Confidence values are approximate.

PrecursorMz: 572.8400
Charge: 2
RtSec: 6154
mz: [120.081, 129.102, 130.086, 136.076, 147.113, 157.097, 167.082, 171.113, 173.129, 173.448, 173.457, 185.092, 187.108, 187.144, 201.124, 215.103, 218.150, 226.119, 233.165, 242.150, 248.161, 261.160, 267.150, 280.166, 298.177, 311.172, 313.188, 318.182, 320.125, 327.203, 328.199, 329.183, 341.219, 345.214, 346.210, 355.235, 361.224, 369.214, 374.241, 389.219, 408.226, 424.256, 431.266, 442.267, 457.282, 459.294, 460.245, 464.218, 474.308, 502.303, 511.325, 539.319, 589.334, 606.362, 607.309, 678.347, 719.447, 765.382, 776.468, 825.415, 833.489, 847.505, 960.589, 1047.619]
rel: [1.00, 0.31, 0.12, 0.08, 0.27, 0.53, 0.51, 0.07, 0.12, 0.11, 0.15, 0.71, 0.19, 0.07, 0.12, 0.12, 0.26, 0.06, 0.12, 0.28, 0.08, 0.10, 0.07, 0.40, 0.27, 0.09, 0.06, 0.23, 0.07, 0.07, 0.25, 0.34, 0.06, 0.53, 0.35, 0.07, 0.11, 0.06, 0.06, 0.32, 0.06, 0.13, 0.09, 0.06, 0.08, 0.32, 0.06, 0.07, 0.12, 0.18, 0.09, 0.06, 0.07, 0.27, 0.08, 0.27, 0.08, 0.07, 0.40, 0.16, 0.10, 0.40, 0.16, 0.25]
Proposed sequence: PSLAGLFIQAK
Est. probability: 0.99
Close rivals: none
Modifications: none | Calculated mass: 1143.6652 Da | Matched intensity: 77% | Observed mass: 1143.665 Da | Stretches of unproven order: none
Fragment assignments: 120.08 = imm F, 185.09 = b2, 157.10 = a2, 167.08 = b2-H2O, 280.17 = b3-H2O, 776.47 = y7, 847.51 = y8, 346.21 = y3, 329.18 = y3-NH3, 389.22 = FIQ internal, 459.29 = y4, 129.10 = y1-H2O, 242.15 = IQ internal, 606.36 = y5, 298.18 = b3, 147.11 = y1, 218.15 = y2, 328.20 = y3-H2O, 1047.62 = y10, 318.18 = GLF internal, 502.30 = LFIQ internal, 960.59 = y9, 424.26 = y8++, 201.12 = y2-NH3, 233.17 = LF-CO internal, 130.09 = y1-NH3, 261.16 = LF internal, 511.33 = a6, 431.27 = GLFI internal, 719.45 = y6, 355.24 = LAGL internal, 589.33 = y5-NH3, 171.11 = GL internal, 369.21 = b4, 341.22 = a4, 442.27 = y4-NH3, 313.19 = IQA internal, 374.24 = LFI internal, 539.32 = b6, 408.23 = b5-H2O

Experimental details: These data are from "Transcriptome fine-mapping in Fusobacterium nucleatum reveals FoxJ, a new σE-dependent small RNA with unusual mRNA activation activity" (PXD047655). organism=Fusobacterium nucleatum subsp. nucleatum ATCC 23726. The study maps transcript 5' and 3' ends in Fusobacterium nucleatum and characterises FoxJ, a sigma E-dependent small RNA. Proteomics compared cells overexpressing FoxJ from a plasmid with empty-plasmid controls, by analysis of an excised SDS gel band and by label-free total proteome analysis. Recorded for this sample: strain: ATCC 23726; material: cells; genome: NZ_CP028109.1. The protease here was trypsin. Data were collected with HCD fragmentation on Orbitrap Fusion.